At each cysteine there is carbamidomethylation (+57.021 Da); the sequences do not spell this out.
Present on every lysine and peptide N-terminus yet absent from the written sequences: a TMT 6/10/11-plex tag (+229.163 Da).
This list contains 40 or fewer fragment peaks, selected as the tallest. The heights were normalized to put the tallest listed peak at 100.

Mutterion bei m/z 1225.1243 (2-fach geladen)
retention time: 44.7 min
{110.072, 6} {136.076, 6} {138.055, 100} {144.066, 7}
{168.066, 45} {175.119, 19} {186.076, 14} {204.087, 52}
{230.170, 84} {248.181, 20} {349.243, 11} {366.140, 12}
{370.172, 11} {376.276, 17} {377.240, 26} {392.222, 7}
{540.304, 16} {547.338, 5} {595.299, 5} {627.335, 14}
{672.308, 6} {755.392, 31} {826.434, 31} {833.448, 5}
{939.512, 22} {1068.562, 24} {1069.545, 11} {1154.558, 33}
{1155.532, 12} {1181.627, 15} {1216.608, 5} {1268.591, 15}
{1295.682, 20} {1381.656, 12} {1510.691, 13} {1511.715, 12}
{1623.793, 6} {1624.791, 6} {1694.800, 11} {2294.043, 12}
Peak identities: 136.076: imm. Y | 175.119: y1 | 230.170: cleaved tag | 349.243: a1 | 370.172: int PSNA | 377.240: b1 | 540.304: b2 | 627.335: b3 | 672.308: y5 | 755.392: b4 | 826.434: b5 | 939.512: b6 | 1068.562: b7 | 1154.558: y10 | 1181.627: b8 | 1216.608: p-NH3++ | 1268.591: y11 | 1295.682: b9 | 1623.793: y14 | 1624.791: y14 isotope
Top hit: FYSQAIELNPSNAIYYGNR
P(correct): 99%
PTMs: only the fixed ones | Formula: C109[13C]4H166N27[15N]O33 | Calculated monoisotopic mass: 2448.2277 Da | Explained intensity: 52% | Bonds covered: 11 of 18 | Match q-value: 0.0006 | From protein: Serine/threonine-protein phosphatase 5 (PPP5C, P53041) | Residues the ladder does not order: P10-I14, Y15-N18

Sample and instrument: Sample organism: Homo sapiens. Sample details: run type: fraction series; material: synovial tissue; mixed groups: rheumatoid arthritis pools and osteoarthritis pools; extract: high pH reversed-phase peptide fraction. Proteins were subjected to digestion with trypsin. Acquired on Q Exactive with HCD.